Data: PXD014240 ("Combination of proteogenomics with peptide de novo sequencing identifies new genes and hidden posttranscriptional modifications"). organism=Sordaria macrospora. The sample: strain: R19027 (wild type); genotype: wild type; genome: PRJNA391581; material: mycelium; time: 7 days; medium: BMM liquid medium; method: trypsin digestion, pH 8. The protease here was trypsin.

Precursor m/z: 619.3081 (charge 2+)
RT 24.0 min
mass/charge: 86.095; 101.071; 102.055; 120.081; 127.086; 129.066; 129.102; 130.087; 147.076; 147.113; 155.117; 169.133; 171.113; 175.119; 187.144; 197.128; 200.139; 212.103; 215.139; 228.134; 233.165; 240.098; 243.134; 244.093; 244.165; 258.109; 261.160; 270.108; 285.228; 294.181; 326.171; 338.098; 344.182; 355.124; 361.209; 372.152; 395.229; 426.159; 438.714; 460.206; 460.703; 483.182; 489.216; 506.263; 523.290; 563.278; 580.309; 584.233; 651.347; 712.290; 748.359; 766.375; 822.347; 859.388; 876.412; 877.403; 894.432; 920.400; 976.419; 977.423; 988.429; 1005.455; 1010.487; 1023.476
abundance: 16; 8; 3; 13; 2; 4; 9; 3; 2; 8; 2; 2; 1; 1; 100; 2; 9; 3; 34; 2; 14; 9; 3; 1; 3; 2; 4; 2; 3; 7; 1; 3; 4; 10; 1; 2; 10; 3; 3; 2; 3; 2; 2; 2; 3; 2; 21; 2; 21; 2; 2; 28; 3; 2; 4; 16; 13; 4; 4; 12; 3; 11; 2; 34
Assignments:
187.144  a2
1023.476  y9
215.139  b2
766.375  y7
651.347  y6
580.309  y5
86.095  imm. L/I
877.403  y8-17
894.432  y8
120.081  imm. F
1005.455  y9-18
395.229  y3
240.098  internal-EQ-18
129.102  y1-18
101.071  imm. Q
147.113  y1
294.181  y2
344.182  b3
129.066  internal-AG
130.087  y1-17
523.290  y4
102.055  imm. E
438.714  y8-18(2+)
243.134  internal-LE
197.128  b2-18
258.109  internal-EQ
748.359  y7-18
506.263  y4-17
563.278  y5-17
372.152  internal-QDAG
244.093  internal-QD
Candidate peptides:
1. TLEQDAGQTFK (firm)
Calculated mass: 1236.5986 Da
Precursor error: +2.4 ppm
Backbone bonds with an ion: 9 of 10
Organism: Sordaria macrospora
Neutral mass: 1236.602 Da